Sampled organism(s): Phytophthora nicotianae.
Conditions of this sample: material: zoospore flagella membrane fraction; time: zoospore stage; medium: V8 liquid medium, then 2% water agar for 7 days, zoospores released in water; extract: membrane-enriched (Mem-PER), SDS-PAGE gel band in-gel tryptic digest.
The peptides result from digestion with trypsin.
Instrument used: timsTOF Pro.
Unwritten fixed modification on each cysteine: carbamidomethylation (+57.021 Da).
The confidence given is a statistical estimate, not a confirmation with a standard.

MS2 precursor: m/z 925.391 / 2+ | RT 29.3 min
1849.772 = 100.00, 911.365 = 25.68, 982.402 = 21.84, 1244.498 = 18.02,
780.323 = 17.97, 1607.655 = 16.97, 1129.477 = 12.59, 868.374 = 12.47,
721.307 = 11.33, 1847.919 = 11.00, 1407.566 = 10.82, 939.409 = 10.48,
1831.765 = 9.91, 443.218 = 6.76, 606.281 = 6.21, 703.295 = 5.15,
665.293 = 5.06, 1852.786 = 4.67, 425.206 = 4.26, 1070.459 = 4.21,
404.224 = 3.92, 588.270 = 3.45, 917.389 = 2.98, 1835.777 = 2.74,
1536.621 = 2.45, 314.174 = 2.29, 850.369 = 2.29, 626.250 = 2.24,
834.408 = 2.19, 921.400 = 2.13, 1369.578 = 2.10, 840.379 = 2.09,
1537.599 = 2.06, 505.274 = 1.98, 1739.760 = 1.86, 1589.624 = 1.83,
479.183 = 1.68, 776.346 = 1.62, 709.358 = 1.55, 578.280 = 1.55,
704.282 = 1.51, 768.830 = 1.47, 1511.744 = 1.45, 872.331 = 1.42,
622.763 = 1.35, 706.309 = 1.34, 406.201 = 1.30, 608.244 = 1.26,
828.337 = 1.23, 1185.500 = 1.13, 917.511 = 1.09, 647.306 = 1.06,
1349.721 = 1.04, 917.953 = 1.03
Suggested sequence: ELAEYDFAMDCTGEAK
ID confidence: 99%
Mods: only the fixed ones
Bonds covered: 11 of 15
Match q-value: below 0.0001
Residues whose order the peaks leave open: E1-L2, G13-K16
Ions assigned: 1849.772: parent, 911.365: y(8), 982.402: y(9), 1244.498: y(11), 780.323: y(7), 1607.655: y(14), 1129.477: y(10), 868.374: b(7), 721.307: b(6), 1407.566: y(12), 939.409: b(8), 443.218: b(4), 606.281: b(5), 703.295: b(6)-H2O, 665.293: y(6), 425.206: b(4)-H2O, 1070.459: b(9), 404.224: y(4), 588.270: b(5)-H2O, 1536.621: y(13), 314.174: b(3), 850.369: b(7)-H2O, 921.400: b(8)-H2O, 840.379: a(7), 505.274: y(5), 1589.624: y(14)-H2O, 479.183: internal-AEYD, 704.282: y(12)(2+), 622.763: y(11)(2+), 1185.500: b(10)